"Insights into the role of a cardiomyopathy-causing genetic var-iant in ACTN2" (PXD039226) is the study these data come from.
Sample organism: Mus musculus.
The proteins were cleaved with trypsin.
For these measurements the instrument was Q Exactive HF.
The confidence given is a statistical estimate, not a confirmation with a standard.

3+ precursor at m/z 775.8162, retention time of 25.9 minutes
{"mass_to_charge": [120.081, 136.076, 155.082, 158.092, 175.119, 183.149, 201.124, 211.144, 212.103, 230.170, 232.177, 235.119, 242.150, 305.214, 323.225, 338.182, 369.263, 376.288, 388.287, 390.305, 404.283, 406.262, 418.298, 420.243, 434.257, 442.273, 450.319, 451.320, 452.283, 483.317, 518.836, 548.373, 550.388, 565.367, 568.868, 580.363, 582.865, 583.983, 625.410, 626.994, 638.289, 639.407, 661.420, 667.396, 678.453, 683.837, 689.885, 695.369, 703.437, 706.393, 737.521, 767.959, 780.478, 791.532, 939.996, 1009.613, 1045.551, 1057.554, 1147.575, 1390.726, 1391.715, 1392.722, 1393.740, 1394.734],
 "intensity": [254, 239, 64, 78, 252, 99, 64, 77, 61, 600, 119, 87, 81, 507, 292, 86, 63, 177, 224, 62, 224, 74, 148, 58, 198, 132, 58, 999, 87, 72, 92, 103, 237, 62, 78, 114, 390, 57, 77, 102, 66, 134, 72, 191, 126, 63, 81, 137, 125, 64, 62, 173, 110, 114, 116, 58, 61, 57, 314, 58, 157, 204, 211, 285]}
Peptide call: (+304.21)-K(+304.21)VEAQLQELQVK(+304.21)
Est. probability: 99%
Matched intensity: 32%; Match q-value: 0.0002; Organism: Mus musculus; Measured neutral mass: 2324.427 Da; Order not fixed by the main ion series: V2-E3
Annotation:
mz,ion
305.214,intact tag
369.263,b1²⁺
451.320,y1
483.317,b3²⁺
518.836,b4²⁺
550.388,y2
582.865,b5²⁺
639.407,b6²⁺
661.420,y3-NH3
678.453,y3
703.437,b7²⁺
737.521,b1
767.959,b8²⁺
791.532,y4